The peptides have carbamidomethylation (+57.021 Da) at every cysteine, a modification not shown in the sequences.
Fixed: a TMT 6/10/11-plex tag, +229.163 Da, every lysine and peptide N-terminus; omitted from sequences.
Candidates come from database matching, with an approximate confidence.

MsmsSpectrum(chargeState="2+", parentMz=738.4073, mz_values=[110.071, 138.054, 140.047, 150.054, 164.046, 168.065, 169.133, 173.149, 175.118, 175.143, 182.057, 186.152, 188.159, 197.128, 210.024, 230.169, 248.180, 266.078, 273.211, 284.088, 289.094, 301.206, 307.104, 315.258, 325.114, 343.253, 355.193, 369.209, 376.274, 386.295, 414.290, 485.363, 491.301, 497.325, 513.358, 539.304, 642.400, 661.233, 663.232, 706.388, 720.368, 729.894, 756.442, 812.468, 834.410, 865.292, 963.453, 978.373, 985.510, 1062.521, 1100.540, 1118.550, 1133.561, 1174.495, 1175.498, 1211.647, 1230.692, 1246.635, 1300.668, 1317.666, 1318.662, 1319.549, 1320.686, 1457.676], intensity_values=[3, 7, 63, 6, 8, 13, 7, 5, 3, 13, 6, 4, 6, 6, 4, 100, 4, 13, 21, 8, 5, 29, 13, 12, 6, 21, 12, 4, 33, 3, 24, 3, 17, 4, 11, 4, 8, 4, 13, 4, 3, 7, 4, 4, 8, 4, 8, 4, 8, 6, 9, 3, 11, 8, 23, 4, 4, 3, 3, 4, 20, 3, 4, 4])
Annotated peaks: y1 (376.274), y2 (491.301), y4 (720.368), y5 (834.410), y6 (963.453), y7 (1062.521), y8 (1133.561), b1 (343.253), b2 (414.290), b3 (513.358), b4 (642.400), b5 (756.442), b7 (985.510), b8 (1100.540), a1 (315.258), a2 (386.295), a3 (485.363), parent-NH3 2+ (729.894), cleaved tag (230.169)
ID: LAVENNDDK (prob. 99%)
Share of listed intensity explained: 43%
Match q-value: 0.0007
Measured neutral mass: 1474.800 Da

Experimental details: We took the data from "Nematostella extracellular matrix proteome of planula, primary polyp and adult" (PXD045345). This one is from Nematostella vectensis. Digestion enzyme: trypsin. Spectra were acquired on Q Exactive.